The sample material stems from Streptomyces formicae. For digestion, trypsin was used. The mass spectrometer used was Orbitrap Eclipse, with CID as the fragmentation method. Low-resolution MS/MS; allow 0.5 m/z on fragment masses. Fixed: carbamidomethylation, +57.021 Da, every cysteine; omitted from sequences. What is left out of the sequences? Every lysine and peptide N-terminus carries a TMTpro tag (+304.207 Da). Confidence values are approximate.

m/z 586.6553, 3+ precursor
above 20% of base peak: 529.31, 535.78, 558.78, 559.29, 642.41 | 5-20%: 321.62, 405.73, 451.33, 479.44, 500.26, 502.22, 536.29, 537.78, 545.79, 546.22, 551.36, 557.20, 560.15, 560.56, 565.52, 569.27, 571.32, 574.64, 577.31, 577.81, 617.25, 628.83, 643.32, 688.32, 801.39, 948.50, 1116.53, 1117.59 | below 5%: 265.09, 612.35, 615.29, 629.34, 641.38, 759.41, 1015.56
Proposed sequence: SHIPAFLADETPR 0.99
Formula: C73[13C]7H125N19[15N]2O23
Calculated monoisotopic mass: 1756.9433 Da
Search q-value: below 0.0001
Protein match: Coproheme decarboxylase (chdC, A0A291QIC1)
Ion assignments:
y4 502.22
y5 617.25
y6 688.32
y7 801.39
y8 948.50
y10 1116.53
y10^2 558.78
y11^2 615.29
b2 529.31
b2^2 265.09
b3 642.41
b3^2 321.62
b5^2 405.73
b6^2 479.44
b7^2 535.78
b8^2 571.32
b9^2 628.83
b3 13C 643.32
y10 13C 1117.59